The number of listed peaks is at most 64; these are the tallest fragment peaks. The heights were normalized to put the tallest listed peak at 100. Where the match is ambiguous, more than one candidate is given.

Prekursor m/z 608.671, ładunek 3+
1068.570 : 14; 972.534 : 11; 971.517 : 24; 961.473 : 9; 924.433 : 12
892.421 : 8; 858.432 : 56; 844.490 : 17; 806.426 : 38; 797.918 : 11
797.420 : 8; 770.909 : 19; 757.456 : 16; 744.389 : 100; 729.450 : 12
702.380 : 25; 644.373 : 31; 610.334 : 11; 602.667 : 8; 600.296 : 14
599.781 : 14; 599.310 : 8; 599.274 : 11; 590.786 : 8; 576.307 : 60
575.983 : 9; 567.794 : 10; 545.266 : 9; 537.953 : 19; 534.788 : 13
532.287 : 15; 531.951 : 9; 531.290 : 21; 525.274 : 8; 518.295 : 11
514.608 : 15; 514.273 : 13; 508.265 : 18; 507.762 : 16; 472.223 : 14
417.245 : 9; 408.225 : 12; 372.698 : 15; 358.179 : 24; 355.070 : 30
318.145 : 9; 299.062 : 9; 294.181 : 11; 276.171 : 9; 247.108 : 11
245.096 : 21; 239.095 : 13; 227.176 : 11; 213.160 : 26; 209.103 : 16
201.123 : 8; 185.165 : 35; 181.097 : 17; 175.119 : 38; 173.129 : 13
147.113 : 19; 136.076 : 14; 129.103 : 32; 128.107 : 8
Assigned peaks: 175.119 = y1 | 417.245 = y3 | 531.290 = y4 | 644.373 = y5 | 757.456 = y6 | 844.490 = y7 | 702.380 = y12^2 | 770.909 = y13^2 | 514.273 = y13^3 | 806.426 = y14^2 | 537.953 = y14^3 | 213.160 = b2 | 797.420 = y14-H2O^2 | 797.918 = y14-NH3^2 | 525.274 = b10-H2O^2 | 185.165 = a2 | 602.667 = precursor-H2O^3 | 514.608 = y13^3 13C
Call: VIAHTSKDQSLLNLER
Posterior probability: 0.99
Modified residues: none
Formula: C78H134N24O26
Explained intensity: 31%
Backbone bonds with an ion: 9 of 15
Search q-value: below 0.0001
Observed mass: 1822.991 Da
Likely co-fragmented peptide: M(ox)PLNPETLER [z=2] - 245.096 = b2 | 358.179 = b3 | 472.223 = b4 | 518.295 = y4 | 744.389 = y6 | 858.432 = y7 | 971.517 = y8 | 1068.570 = y9

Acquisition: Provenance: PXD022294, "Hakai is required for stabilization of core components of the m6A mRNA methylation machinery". Organism of origin: Drosophila melanogaster. Sample conditions: strain: S2R+; material: cells; genotype: control knockdown (lacZ dsRNA). Proteins were cut into peptides with trypsin. Spectra were recorded on Q Exactive Plus using HCD fragmentation.